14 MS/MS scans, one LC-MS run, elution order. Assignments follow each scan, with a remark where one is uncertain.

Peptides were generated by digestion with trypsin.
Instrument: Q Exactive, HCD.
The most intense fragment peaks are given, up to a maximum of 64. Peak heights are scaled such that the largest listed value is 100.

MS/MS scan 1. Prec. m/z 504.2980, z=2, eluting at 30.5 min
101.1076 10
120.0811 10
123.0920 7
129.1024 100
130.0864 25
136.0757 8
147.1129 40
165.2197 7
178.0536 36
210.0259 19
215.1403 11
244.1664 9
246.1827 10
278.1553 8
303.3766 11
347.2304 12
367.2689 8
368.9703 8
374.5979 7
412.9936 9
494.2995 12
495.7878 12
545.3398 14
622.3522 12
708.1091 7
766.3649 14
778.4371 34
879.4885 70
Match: KTGVQFTVK, 99%
Elemental formula: C46H78N12O13
Mass error: +0.3 ppm
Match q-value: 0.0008
Protein: Signal transducer and activator of transcription 1-alpha/beta (STAT1, P42224)
Protein's organism: Homo sapiens
What each peak is: 101.1076 [a1]; 120.0811 [F immonium]; 129.1024 [y1-H2O]; 130.0864 [y1-NH3]; 147.1129 [y1]; 246.1827 [y2]; 347.2304 [y3]; 494.2995 [y4]; 495.7878 [precursor-NH3 2+]; 622.3522 [y5]; 778.4371 [y7]; 879.4885 [y8]

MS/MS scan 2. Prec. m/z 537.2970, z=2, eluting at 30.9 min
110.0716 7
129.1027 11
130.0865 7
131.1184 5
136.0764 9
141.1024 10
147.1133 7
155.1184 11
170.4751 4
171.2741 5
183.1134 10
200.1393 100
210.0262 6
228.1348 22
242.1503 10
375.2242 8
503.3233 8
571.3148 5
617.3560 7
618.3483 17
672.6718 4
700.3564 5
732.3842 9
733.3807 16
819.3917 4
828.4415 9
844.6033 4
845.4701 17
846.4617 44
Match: NILDN[Deamidated]KVEK, 98%
Elemental formula: C46H80N12O17
Mass error: +2.8 ppm
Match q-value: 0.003
What each peak is: 129.1027 [y1-H2O]; 130.0865 [y1-NH3]; 147.1133 [y1]; 200.1393 [a2]; 228.1348 [b2]; 375.2242 [y3]; 503.3233 [y4]; 618.3483 [y5]; 733.3807 [y6]; 828.4415 [y7-H2O]; 846.4617 [y7]

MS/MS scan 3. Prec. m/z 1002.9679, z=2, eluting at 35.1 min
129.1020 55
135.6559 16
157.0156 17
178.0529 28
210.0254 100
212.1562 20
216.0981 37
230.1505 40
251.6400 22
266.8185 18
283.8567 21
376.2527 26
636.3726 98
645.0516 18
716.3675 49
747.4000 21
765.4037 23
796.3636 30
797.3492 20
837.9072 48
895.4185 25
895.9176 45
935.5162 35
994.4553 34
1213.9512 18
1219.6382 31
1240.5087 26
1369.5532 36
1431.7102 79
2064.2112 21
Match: SQN[Deamidated]GGEPDFHAVEPYTKK, 90%
Elemental formula: C88H129N23O31
Mass error: -0.6 ppm
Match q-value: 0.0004
Protein: Signal transducer and activator of transcription 1-alpha/beta (STAT1, P42224)
Protein's organism: Homo sapiens
What each peak is: 129.1020 [y1-H2O]; 216.0981 [b2]; 230.1505 [internal TK]; 376.2527 [y3]; 636.3726 [y5]; 716.3675 [y12 2+]; 747.4000 [y6-H2O]; 765.4037 [y6]; 837.9072 [y15 2+]; 895.4185 [y16 2+]; 895.9176 [y16 2+ M+1]; 935.5162 [y8]; 994.4553 [precursor-NH3 2+]; 1219.6382 [y10]; 1240.5087 [b12]; 1369.5532 [b13]; 1431.7102 [y12]

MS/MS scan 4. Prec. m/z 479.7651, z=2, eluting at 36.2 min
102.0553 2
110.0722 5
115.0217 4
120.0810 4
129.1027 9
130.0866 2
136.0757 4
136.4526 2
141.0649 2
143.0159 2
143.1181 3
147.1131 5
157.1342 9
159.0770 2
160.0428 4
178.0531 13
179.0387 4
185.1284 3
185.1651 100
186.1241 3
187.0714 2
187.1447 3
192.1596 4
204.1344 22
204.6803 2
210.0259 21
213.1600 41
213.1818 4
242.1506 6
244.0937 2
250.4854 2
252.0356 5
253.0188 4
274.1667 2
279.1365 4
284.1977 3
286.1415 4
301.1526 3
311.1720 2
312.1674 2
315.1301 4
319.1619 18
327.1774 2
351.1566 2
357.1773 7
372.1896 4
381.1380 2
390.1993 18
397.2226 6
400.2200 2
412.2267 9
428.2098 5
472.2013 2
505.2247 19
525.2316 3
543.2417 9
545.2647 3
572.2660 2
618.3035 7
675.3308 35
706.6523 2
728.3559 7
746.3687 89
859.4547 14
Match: VLAGLDADGK, 50% / VLAGIDADGK, 50%
The sequence fits with Ile and with Leu.
What each peak is, taking the likeliest candidate: 129.1027 [y1-H2O]; 130.0866 [y1-NH3]; 147.1131 [y1]; 157.1342 [internal LA-CO]; 159.0770 [internal DA-CO]; 185.1284 [internal LA]; 185.1651 [a2]; 186.1241 [y2-H2O]; 187.0714 [internal DA]; 204.1344 [y2]; 213.1600 [b2]; 242.1506 [internal LAG]; 244.0937 [internal ADG]; 284.1977 [b3]; 286.1415 [internal GLD]; 301.1526 [y3-H2O]; 319.1619 [y3]; 357.1773 [internal AGLD]; 372.1896 [y4-H2O]; 390.1993 [y4]; 505.2247 [y5]; 675.3308 [y7]; 728.3559 [y8-H2O]; 746.3687 [y8]; 859.4547 [y9]

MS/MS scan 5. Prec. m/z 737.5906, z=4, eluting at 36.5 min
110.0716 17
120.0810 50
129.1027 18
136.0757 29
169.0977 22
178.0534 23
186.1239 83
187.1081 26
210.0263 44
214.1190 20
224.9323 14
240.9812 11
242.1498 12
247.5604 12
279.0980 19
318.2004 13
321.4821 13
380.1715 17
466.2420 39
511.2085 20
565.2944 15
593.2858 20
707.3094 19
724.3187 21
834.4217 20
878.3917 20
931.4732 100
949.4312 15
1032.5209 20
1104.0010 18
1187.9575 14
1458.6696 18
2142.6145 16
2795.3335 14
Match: NVNQHMPGPGGN[Deamidated]ERYDFTPTEAEKEK isolated at M+1, 60% / NVNQHMPGPGGNERYDFTPTEAEKEK isolated at M+2, 30%
A deamidated peptide is hard to tell from a heavier isotope of the unmodified one.
What each peak is, taking the likeliest candidate: 110.0716 [H immonium]; 120.0810 [F immonium]; 129.1027 [y1-H2O]; 136.0757 [Y immonium]; 186.1239 [a2]; 214.1190 [b2]; 279.0980 [internal YD]; 466.2420 [y8 2+]; 511.2085 [internal NQHM]; 593.2858 [b5]; 724.3187 [b6]; 834.4217 [y7]; 878.3917 [b8]; 931.4732 [y8]; 949.4312 [y16-NH3 2+]; 1032.5209 [y9]

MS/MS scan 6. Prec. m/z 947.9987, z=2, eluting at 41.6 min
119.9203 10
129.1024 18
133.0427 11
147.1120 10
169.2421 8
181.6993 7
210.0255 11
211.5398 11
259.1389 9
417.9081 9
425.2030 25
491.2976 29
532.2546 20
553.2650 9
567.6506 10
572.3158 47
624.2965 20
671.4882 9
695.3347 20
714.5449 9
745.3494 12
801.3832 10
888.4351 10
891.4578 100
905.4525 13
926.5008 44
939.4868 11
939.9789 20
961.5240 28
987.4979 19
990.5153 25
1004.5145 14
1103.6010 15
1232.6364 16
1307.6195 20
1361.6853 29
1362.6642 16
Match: KFTREEIVPVAAQYDK isolated at M+1, 90%
Elemental formula: C86H136N22O26
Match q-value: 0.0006
What each peak is: 129.1024 [y1-H2O]; 147.1120 [y1]; 425.2030 [y3]; 553.2650 [y4]; 624.2965 [y5]; 695.3347 [y6]; 891.4578 [y8]; 990.5153 [y9]; 1103.6010 [y10]; 1232.6364 [y11]; 1361.6853 [y12]

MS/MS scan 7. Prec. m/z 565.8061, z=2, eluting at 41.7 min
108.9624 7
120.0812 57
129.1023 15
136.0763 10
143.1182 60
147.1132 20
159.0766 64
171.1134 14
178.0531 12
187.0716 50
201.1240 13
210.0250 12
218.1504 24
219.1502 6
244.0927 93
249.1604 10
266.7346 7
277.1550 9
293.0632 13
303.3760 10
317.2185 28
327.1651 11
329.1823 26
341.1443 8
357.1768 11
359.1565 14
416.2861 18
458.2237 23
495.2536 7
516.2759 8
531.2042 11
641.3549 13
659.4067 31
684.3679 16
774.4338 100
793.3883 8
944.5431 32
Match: N[Deamidated]AGIDGSVVVAK, 98%
Elemental formula: C48H83N13O18
Mass error: -0.2 ppm
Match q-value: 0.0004
What each peak is: 129.1023 [y1-H2O]; 143.1182 [internal GI-CO]; 147.1132 [y1]; 159.0766 [a2]; 171.1134 [internal GI]; 187.0716 [b2]; 201.1240 [y2-NH3]; 218.1504 [y2]; 244.0927 [b3]; 317.2185 [y3]; 329.1823 [a4]; 357.1768 [b4]; 359.1565 [internal DGSV]; 416.2861 [y4]; 659.4067 [y7]; 774.4338 [y8]; 944.5431 [y10]

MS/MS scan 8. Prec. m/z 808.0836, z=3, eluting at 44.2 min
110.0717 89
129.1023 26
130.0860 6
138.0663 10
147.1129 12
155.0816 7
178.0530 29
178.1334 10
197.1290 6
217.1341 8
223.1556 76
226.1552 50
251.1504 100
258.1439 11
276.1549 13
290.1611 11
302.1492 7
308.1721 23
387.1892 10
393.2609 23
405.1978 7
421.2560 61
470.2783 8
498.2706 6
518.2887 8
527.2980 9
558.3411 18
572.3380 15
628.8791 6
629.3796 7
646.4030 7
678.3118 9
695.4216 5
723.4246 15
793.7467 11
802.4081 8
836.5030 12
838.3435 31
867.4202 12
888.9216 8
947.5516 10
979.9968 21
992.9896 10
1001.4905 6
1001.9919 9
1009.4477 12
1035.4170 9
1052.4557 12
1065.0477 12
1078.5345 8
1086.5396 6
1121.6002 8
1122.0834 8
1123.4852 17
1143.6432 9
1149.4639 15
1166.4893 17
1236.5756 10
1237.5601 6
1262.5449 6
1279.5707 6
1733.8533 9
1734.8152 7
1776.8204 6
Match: HLGIPKPFGPVINGR[Deamidated]C[Carbamidomethyl]C[Carbamidomethyl]LEEK, 90%
Elemental formula: C107H172N30O30S2
Mass error: -0.3 ppm
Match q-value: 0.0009
Protein: Protein-arginine deiminase type-4 (PADI4, Q9UM07)
Protein's organism: Homo sapiens
What each peak is: 110.0717 [H immonium]; 129.1023 [y1-H2O]; 130.0860 [y1-NH3]; 147.1129 [y1]; 155.0816 [internal GP]; 197.1290 [internal PV]; 223.1556 [a2]; 226.1552 [internal PK]; 251.1504 [b2]; 258.1439 [y2-H2O]; 276.1549 [y2]; 290.1611 [b3-H2O]; 302.1492 [internal PFG]; 308.1721 [b3]; 387.1892 [y3-H2O]; 393.2609 [a4]; 405.1978 [y3]; 421.2560 [b4]; 470.2783 [internal PKPF]; 498.2706 [internal PFGPV]; 527.2980 [internal PKPFG]; 572.3380 [b11 2+]; 628.8791 [b12 2+]; 629.3796 [b6-NH3]; 646.4030 [b6]; 678.3118 [y5]; 802.4081 [precursor-NH3 3+]; 838.3435 [y6]; 888.9216 [y15 2+]; 947.5516 [b9]; 992.9896 [y17-NH3 2+]; 1001.4905 [y17 2+]; 1001.9919 [y17 2+ M+1]; 1035.4170 [y8-NH3]; 1052.4557 [y8]; 1065.0477 [b19-H2O 2+]; 1086.5396 [y19 2+]; 1149.4639 [y9-NH3]; 1166.4893 [y9]; 1262.5449 [y10-NH3]; 1279.5707 [y10]

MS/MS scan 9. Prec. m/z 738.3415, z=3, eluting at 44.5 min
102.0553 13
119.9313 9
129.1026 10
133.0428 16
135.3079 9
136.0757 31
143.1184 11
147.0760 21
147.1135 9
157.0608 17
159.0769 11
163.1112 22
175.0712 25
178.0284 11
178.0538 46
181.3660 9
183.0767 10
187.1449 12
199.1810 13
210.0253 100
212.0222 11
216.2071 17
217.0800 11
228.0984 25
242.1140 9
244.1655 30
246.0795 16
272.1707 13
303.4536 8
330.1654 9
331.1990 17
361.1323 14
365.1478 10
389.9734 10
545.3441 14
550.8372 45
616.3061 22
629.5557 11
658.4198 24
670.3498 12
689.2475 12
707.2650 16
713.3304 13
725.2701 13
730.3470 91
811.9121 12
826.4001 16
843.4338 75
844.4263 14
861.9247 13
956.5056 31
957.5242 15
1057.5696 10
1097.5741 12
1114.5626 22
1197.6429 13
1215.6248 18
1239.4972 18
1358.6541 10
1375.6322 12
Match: SSADGGSYIC[Carbamidomethyl]TGTLLNNGNSPK, 99%
Elemental formula: C90H145N27O36S
Mass error: -1.8 ppm
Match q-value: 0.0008
What each peak is: 129.1026 [y1-H2O]; 133.0428 [C(cam) immonium]; 136.0757 [Y immonium]; 147.0760 [a2]; 147.1135 [y1]; 157.0608 [b2-H2O]; 159.0769 [internal SA]; 175.0712 [b2]; 228.0984 [b3-H2O]; 244.1655 [y2]; 331.1990 [y3]; 361.1323 [b4]; 365.1478 [internal GGSY]; 616.3061 [y6]; 707.2650 [b8-H2O]; 713.3304 [y7-NH3]; 725.2701 [b8]; 730.3470 [y7]; 826.4001 [y15 2+]; 843.4338 [y8]; 956.5056 [y9]; 1057.5696 [y10]; 1097.5741 [y11-NH3]; 1197.6429 [y12-H2O]; 1215.6248 [y12]; 1239.4972 [b13-H2O]; 1358.6541 [y13-NH3]

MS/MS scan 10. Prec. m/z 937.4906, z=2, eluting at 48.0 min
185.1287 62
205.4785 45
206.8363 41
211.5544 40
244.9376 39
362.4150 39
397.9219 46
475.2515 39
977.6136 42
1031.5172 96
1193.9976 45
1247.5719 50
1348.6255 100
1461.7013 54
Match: LAARITDTPTNIMNVDK isolated at M+1, 25% / LAARITDMPANIMNVDK isolated at M+1, 10% / another sequence or form, 65%
Different peptides fit this precursor.
What each peak is, taking the likeliest candidate: 185.1287 [b2]; 475.2515 [y4]; 1031.5172 [y9]; 1247.5719 [y11]; 1348.6255 [y12]; 1461.7013 [y13]

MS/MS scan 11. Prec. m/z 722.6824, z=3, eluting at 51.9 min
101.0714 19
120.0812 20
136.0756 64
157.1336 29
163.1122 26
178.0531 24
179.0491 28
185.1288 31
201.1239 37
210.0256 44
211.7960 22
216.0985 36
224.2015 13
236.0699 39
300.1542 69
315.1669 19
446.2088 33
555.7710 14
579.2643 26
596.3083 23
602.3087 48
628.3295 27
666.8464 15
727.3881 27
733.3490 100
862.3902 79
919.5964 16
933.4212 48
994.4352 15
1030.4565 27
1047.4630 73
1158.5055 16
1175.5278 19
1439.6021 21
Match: IADISQVYTQNAEMRPLGC[Carbamidomethyl], 99%
Elemental formula: C91H148N26O31S2
Mass error: +0.4 ppm
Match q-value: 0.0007
Protein: Proteasome subunit alpha type-6 (PSMA6, P60900)
Protein's organism: Homo sapiens
What each peak is: 101.0714 [Q immonium]; 136.0756 [Y immonium]; 157.1336 [a2]; 179.0491 [y1]; 185.1288 [b2]; 201.1239 [internal IS]; 216.0985 [internal SQ]; 236.0699 [y2]; 300.1542 [b3]; 315.1669 [internal SQV]; 446.2088 [y4]; 579.2643 [y10-H2O 2+]; 602.3087 [y5]; 628.3295 [b6]; 727.3881 [b7]; 733.3490 [y6]; 862.3902 [y7]; 933.4212 [y8]; 1030.4565 [y9-NH3]; 1047.4630 [y9]; 1158.5055 [y10-NH3]; 1175.5278 [y10]

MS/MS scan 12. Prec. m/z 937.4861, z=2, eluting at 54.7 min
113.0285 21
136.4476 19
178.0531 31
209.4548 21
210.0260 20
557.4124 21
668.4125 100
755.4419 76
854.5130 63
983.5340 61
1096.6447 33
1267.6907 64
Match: SGLDSFGNLEVSPPVTVR, 90%
Elemental formula: C82H132N22O28
Mass error: -0.3 ppm
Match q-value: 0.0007
Protein: Protein-arginine deiminase type-4 (PADI4, Q9UM07)
Protein's organism: Homo sapiens
What each peak is: 668.4125 [y6]; 755.4419 [y7]; 854.5130 [y8]; 983.5340 [y9]; 1096.6447 [y10]; 1267.6907 [y12]

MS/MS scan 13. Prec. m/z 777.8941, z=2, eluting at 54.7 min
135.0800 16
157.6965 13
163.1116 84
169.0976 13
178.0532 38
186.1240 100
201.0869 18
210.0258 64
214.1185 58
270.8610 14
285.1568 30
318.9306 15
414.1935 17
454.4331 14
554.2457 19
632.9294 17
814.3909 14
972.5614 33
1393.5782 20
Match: NVAEIGRLFEYDK isolated at M+1, 60% / another sequence or form, 40%
What each peak is: 186.1240 [a2]; 214.1185 [b2]; 285.1568 [b3]; 414.1935 [b4]; 554.2457 [y4]; 814.3909 [y6]

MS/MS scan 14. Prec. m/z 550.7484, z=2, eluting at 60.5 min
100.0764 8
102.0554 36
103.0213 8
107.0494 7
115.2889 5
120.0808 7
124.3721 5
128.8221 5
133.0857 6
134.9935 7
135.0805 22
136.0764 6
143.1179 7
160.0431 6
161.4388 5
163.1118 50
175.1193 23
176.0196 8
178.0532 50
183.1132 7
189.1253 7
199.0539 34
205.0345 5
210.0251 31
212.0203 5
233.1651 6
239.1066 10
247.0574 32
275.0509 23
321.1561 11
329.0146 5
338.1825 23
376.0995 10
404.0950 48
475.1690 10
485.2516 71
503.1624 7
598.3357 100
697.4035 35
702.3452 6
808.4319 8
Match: C[Pyro-carbamidomethyl]MEVLFYR, 75% / another sequence or form, 25%
What each peak is: 102.0554 [E immonium]; 120.0808 [F immonium]; 136.0764 [Y immonium]; 175.1193 [y1]; 247.0574 [a2]; 275.0509 [b2]; 321.1561 [y2-NH3]; 338.1825 [y2]; 376.0995 [a3]; 404.0950 [b3]; 475.1690 [a4]; 485.2516 [y3]; 503.1624 [b4]; 598.3357 [y4]; 697.4035 [y5]; 808.4319 [y6-H2O]